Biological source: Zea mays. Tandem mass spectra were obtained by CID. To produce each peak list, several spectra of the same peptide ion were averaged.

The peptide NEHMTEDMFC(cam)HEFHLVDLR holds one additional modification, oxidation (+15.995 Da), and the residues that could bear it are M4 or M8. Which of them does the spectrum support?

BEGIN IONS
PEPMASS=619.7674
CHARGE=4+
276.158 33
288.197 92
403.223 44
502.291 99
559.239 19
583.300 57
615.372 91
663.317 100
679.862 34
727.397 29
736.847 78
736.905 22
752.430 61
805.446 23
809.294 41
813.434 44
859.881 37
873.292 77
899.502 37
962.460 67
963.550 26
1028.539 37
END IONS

Site = M4; peptide = NEHM(ox)TEDMFC(cam)HEFHLVDLR. There is a fit between y13++ at 859.881 and b7+ at 873.292 and M4, and none between y13++ at 859.881 and b7+ at 873.292 and M8.

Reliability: 0.98
Assignments: [(288.20, "y2+"), (403.22, "y3+"), (502.29, "y4+"), (583.30, "y9++"), (615.37, "y5+"), (663.32, "y10++"), (736.85, "y11++"), (752.43, "y6+"), (809.29, "b7-CH4SO+"), (859.88, "y13++"), (873.29, "b7+"), (899.50, "y7+"), (1028.54, "y8+")]